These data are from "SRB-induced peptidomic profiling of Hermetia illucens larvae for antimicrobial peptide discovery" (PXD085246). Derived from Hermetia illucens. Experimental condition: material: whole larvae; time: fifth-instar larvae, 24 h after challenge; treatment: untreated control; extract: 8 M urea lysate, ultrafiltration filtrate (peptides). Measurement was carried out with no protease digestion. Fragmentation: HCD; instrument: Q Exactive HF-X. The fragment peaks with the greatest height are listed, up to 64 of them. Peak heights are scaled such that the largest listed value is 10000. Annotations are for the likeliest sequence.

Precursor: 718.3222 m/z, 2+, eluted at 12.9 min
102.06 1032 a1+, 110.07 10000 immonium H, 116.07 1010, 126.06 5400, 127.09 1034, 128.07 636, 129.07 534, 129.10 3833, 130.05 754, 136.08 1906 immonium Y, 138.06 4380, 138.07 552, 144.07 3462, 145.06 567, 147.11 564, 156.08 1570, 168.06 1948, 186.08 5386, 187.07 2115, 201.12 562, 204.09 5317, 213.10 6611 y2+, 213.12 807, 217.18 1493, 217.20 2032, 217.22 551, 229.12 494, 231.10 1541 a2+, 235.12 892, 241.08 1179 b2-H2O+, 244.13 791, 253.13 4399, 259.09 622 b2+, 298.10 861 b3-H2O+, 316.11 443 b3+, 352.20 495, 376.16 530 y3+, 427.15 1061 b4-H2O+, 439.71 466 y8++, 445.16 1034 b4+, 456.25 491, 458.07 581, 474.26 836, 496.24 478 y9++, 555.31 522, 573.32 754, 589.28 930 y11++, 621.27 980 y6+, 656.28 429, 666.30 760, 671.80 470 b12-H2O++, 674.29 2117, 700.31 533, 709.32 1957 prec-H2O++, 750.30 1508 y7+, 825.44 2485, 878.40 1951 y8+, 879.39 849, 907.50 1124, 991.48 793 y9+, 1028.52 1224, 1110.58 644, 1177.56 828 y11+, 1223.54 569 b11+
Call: EEGEIKESASYHG
Certainty: 99%
Molecular formula: C60H90N16O25; Calculated mass: 1434.6263 Da; Precursor mass error: +2.5 ppm; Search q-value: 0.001; Species: Hermetia illucens; Measured neutral mass: 1434.630 Da